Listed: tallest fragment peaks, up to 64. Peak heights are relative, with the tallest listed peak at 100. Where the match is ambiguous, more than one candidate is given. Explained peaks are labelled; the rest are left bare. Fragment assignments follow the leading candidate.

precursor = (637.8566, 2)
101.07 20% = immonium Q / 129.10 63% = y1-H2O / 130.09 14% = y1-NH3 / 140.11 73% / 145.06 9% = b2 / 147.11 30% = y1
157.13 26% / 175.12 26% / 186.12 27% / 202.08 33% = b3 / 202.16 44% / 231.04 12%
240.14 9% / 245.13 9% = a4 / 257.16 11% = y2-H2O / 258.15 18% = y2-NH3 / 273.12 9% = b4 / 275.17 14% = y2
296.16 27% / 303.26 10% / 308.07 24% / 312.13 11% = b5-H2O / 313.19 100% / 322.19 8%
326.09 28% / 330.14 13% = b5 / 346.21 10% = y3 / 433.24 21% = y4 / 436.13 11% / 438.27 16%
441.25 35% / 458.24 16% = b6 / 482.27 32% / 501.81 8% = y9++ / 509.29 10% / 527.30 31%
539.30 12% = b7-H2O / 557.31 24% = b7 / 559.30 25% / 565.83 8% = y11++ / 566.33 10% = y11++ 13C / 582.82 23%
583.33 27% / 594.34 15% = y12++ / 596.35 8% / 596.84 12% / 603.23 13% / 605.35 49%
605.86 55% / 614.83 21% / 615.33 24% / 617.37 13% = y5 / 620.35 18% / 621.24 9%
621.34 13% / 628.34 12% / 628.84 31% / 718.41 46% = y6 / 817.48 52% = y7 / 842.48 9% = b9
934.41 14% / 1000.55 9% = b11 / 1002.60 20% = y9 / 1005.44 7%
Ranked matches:
1) SGGAGKVTK(+56.03)SAQK	probable
PTMs: propionylation on K9
Chemical formula: C53H95N17O19
Theoretical neutral mass: 1273.6990 Da
Explained intensity: 37%
Bond coverage: 12 of 12
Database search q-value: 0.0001
Protein: Elongation factor 1-alpha 2 (EEF1A2, Q05639)
Stretches of unproven order: none

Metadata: The sample material stems from Homo sapiens. Conditions of this sample: strain: U2OS; material: cells (histone gel bands from total extract). Enzyme used for proteolysis: trypsin. MS/MS on Q Exactive HF, fragmentation by HCD.